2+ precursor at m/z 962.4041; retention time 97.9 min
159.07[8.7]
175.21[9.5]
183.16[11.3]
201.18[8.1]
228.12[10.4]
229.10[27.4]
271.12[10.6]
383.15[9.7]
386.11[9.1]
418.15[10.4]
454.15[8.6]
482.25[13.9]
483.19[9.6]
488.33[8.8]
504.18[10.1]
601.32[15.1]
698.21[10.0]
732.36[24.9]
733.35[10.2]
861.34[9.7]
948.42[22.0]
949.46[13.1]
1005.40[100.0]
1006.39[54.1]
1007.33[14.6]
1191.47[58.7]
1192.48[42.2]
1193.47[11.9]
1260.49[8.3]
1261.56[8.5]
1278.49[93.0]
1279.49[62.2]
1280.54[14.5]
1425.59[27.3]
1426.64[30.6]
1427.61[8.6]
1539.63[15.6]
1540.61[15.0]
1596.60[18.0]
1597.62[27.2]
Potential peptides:
- LDVGNFSWGSEC[Nethylmaleimide]C[Nethylmaleimide]TR [secure]
Modified residues: N-ethylmaleimide on C12 and N-ethylmaleimide on C13
Chemical formula: C82H118N22O28S2
Calculated monoisotopic mass: 1922.7927 Da
Mass error: +0.5 ppm
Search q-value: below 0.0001
Measured neutral mass: 1922.794 Da
Stretches of unproven order: L1-D2, C13-T14
Peak labels:
159.07[8.7] imm W
175.21[9.5] y1
183.16[11.3] ?
201.18[8.1] a2
228.12[10.4] ?
229.10[27.4] b2
271.12[10.6] ?
383.15[9.7] ?
386.11[9.1] ?
418.15[10.4] ?
454.15[8.6] ?
482.25[13.9] b5-NH3
483.19[9.6] ?
488.33[8.8] ?
504.18[10.1] y3
601.32[15.1] ?
698.21[10.0] ?
732.36[24.9] y4
733.35[10.2] ?
861.34[9.7] y5
948.42[22.0] y6
949.46[13.1] y6 13C
1005.40[100.0] y7
1006.39[54.1] y7 13C
1007.33[14.6] ?
1191.47[58.7] y8
1192.48[42.2] ?
1193.47[11.9] ?
1260.49[8.3] y9-H2O
1261.56[8.5] y9-NH3
1278.49[93.0] y9
1279.49[62.2] y9 13C
1280.54[14.5] ?
1425.59[27.3] y10
1426.64[30.6] ?
1427.61[8.6] ?
1539.63[15.6] y11
1540.61[15.0] y11 13C
1596.60[18.0] y12
1597.62[27.2] ?

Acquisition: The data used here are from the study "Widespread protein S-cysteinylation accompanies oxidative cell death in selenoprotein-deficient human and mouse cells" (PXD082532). Organisms in this study: Homo sapiens and Mus musculus. In situ TCA precipitation, lysis with NEM thiol blocking, acetone re-precipitation, in-gel trypsin digestion; C18 nanoLC 130-min gradient, Orbitrap Fusion Lumos with FAIMS (-40/-55/-70 V), DDA with HCD and ion-trap MS2. The sample: extract: in-gel tryptic digest. The peptides come from proteins digested with trypsin. Acquisition: HCD on Orbitrap Fusion Lumos. Fragment m/z values are accurate only to about 0.5.